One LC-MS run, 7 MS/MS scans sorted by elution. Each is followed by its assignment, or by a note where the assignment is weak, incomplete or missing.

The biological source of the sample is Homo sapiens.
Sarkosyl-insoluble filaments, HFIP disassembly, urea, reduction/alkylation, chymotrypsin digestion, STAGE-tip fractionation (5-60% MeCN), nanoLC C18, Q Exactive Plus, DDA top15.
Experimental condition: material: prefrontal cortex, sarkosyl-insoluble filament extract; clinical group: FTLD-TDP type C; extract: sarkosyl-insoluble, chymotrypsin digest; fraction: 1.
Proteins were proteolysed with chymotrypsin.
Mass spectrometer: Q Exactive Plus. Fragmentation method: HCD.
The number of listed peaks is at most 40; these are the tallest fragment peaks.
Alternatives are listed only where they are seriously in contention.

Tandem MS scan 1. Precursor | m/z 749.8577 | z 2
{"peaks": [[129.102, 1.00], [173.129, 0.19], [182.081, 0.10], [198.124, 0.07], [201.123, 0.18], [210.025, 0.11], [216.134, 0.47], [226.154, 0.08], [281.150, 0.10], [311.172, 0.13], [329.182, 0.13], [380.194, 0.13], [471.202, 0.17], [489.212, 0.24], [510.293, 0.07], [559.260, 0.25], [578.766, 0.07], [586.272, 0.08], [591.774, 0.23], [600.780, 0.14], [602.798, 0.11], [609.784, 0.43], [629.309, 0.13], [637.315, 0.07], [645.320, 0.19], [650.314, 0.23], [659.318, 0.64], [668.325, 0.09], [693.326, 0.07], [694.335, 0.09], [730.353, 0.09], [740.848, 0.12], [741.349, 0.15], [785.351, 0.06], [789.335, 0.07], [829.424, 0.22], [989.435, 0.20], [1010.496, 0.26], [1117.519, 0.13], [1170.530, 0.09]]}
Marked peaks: 659.318 b11^2+, 216.134 internal SK, 609.784 b10^2+, 1010.496 y8, 559.260 b9^2+, 489.212 b4, 650.314 b11-H2O^2+, 173.129 internal TV-CO, 201.123 internal TV, 471.202 b4-H2O, 741.349 parent-NH3^2+, 600.780 b10-H2O^2+, 329.182 b3, 1117.519 b9, 311.172 b3-H2O, 629.309 internal PKC[Carbamidomethyl]DK, 740.848 parent-H2O^2+, 281.150 y2, 182.081 y1, 1170.530 y9, 730.353 internal PKC[Carbamidomethyl]DKT, 226.154 internal PK, 586.272 b5, 198.124 internal SK-H2O, 510.293 y4, 693.326 y11^2+, 785.351 y6
Assignment: [Acetyl]-ASKC[Carbamidomethyl]PKC[Carbamidomethyl]DKTVY, high, 99%
Modified residues: acetylation on the N-terminus, carbamidomethylation on C4 and carbamidomethylation on C7
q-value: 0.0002
Protein match: Cysteine-rich protein 2 (CRIP2, P52943)
Order not fixed by the main ion series: S2-K3, C7-D8

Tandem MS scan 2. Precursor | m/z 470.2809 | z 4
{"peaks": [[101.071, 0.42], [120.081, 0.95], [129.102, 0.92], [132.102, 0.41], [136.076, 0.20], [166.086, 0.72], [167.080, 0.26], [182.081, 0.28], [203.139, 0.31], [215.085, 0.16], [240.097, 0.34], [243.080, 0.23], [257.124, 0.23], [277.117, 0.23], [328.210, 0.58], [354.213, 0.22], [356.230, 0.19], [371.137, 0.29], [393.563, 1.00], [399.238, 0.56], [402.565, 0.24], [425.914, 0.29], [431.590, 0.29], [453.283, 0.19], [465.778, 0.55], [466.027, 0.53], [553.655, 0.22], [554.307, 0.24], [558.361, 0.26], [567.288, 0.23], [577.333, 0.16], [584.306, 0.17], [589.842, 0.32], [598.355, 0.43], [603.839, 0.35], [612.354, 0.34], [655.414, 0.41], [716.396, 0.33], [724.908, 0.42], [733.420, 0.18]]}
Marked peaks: 328.210 y7^2+, 465.778 parent-H2O^4+, 466.027 parent-NH3^4+, 724.908 b14^2+, 101.071 a1, 655.414 y7, 132.102 y1, 603.839 b11-NH3^2+, 612.354 b11^2+, 716.396 b14-NH3^2+, 203.139 y2, 558.361 y6, 554.307 b10-NH3^2+, 567.288 b5-NH3, 354.213 internal PGAK, 356.230 internal GAKV, 453.283 internal PGAKV
Assignment: QLRGEAGKRQVPGAKVAL, fairly high, 90%
Modified residues: none
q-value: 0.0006
Protein match: Sterol carrier protein 2 (SCP2, P22307)
Order not fixed by the main ion series: Q1-V11, G13-A14, K15-V16

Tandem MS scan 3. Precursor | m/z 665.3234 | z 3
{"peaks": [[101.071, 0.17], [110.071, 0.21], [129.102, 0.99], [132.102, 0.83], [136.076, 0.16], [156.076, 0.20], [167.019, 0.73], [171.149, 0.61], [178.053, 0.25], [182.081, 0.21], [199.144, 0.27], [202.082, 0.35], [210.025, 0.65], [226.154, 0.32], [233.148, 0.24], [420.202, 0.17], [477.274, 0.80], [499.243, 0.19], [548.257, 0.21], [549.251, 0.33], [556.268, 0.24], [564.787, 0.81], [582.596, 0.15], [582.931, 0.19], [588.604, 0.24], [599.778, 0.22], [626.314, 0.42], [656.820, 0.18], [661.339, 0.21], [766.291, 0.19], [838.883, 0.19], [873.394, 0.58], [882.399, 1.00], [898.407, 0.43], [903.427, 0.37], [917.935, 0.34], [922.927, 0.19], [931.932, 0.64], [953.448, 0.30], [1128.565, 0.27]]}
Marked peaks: 882.399 b17^2+, 132.102 y1, 931.932 b18^2+, 873.394 b17-H2O^2+, 922.927 b18-H2O^2+, 838.883 b16^2+, 101.071 imm. Q
Assignment: KAKDWGSSSGSQGREDSVL, low, 60%

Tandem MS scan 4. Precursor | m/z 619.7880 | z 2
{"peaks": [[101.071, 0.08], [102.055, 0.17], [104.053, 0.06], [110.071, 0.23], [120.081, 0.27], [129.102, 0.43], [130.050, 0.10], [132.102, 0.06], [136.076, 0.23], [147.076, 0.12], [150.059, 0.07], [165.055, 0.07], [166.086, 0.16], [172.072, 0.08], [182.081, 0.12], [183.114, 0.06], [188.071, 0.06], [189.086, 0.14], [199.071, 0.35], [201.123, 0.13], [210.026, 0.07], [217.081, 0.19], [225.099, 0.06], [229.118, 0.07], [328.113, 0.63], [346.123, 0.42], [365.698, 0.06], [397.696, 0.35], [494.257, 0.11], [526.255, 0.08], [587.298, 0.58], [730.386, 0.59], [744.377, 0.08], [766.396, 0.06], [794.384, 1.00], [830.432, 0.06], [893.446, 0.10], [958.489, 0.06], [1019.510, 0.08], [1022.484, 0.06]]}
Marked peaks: 794.384 y6, 328.113 b3-H2O, 730.386 y6-CH4SO, 346.123 b3, 199.071 b2-H2O, 397.696 y6^2+, 120.081 imm. F, 217.081 b2, 102.055 imm. E, 166.086 y1, 189.086 a2, 201.123 internal EV-CO, 893.446 y7, 229.118 internal EV, 104.053 imm. M, 365.698 y6-CH4SO^2+
Assignment: DTEVPM[Oxidation]ERVF, fairly high, 90%
Modified residues: oxidation on M6
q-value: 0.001
Protein match: Pyruvate carboxylase, mitochondrial (PC, P11498)
Order not fixed by the main ion series: D1-T2, P5-V9

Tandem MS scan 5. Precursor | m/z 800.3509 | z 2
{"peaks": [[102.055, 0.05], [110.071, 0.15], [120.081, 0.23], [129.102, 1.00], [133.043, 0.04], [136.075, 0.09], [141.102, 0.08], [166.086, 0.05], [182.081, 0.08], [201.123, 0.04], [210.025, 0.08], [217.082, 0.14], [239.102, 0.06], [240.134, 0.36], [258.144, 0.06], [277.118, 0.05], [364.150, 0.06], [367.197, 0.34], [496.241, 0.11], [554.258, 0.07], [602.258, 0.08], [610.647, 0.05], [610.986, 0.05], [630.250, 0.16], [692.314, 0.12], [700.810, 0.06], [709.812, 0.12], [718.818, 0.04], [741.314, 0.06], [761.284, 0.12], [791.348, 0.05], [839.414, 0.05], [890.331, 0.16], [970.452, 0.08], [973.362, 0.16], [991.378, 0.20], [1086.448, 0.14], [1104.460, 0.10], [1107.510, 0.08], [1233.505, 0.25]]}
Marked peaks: 240.134 internal EK-H2O, 367.197 y3, 1233.505 b10, 120.081 imm. F, 991.378 b8, 973.362 b8-H2O, 630.250 b5, 890.331 b7, 110.071 imm. H, 1086.448 b9-H2O, 217.082 b2, 692.314 y11^2+, 761.284 b6, 709.812 b12^2+, 496.241 y4, 1104.460 b9, 136.075 imm. Y, 602.258 a5, 1107.510 y9, 970.452 y8, 182.081 y1, 554.258 y9^2+, 239.102 y2, 700.810 b12-H2O^2+, 741.314 y12-NH3^2+, 258.144 internal EK, 364.150 b3, 791.348 parent-H2O^2+, 277.118 internal FE, 102.055 imm. E, 839.414 y7
Assignment: TDFEHMETIEKGY, high, 99%
Modified residues: none
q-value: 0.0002
Protein match: Zinc finger CCCH-type antiviral protein 1 (ZC3HAV1, Q7Z2W4)
Order not fixed by the main ion series: T1-D2

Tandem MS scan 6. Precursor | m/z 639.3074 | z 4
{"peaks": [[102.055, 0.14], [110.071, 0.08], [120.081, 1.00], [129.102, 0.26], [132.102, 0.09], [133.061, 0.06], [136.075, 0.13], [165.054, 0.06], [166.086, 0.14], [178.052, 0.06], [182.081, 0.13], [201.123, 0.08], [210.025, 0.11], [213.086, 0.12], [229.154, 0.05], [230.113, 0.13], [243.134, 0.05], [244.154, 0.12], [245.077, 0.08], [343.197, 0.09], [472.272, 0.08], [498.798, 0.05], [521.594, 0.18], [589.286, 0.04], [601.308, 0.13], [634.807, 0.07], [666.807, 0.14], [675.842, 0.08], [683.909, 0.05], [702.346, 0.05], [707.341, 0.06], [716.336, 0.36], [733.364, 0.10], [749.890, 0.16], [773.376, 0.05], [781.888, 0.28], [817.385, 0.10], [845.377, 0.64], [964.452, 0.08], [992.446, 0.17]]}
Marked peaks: 120.081 imm. F, 845.377 b7, 716.336 b6, 781.888 y14^2+, 521.594 y14^3+, 992.446 b8, 749.890 y14-CH4SO^2+, 102.055 imm. E, 601.308 b5, 213.086 internal PD, 817.385 a7, 733.364 y13^2+, 132.102 y1, 472.272 b4, 110.071 imm. H, 201.123 internal LS, 964.452 a8, 675.842 y12^2+, 245.077 internal ED, 634.807 parent-H2O^4+, 773.376 y14-NH3^2+
Assignment: RFPAEDEFPDLSAHNNHM[Oxidation]AKVL, fairly high, 90%
Modified residues: oxidation on M18
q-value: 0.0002
Protein match: Creatine kinase B-type (CKB, P12277)
Order not fixed by the main ion series: R1-A4, L11-V21

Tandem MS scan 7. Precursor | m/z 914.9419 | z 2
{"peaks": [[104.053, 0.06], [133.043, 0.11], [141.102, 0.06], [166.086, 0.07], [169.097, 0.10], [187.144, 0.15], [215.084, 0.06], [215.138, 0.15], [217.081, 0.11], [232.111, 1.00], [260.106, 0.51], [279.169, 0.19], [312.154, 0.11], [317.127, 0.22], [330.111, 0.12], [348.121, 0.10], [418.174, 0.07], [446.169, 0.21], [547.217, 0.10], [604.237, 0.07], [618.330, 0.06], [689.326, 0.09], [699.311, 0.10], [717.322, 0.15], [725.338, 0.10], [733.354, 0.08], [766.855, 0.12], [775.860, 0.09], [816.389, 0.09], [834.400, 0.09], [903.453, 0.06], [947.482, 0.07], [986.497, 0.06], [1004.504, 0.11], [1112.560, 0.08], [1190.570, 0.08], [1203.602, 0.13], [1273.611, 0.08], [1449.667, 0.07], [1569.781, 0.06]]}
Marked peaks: 232.111 a2, 260.106 b2, 317.127 b3, 446.169 b4, 279.169 y2, 215.138 internal TL, 717.322 b7, 187.144 internal TL-CO, 1203.602 b12, 330.111 internal MDT-H2O, 766.855 b15-H2O^2+, 217.081 internal DT, 133.043 a1, 348.121 internal MDT, 725.338 b14^2+, 699.311 b7-H2O, 547.217 b5, 689.326 a7, 775.860 b15^2+, 1112.560 y10, 1449.667 b14, 604.237 b6, 166.086 y1, 418.174 a4, 104.053 imm. M, 1569.781 y15
Assignment: C[Carbamidomethyl]VGETGLGKSTLMDTLF, low, 50% / C[Carbamidomethyl]VGETGIGKSTLMDTLF, low, 50%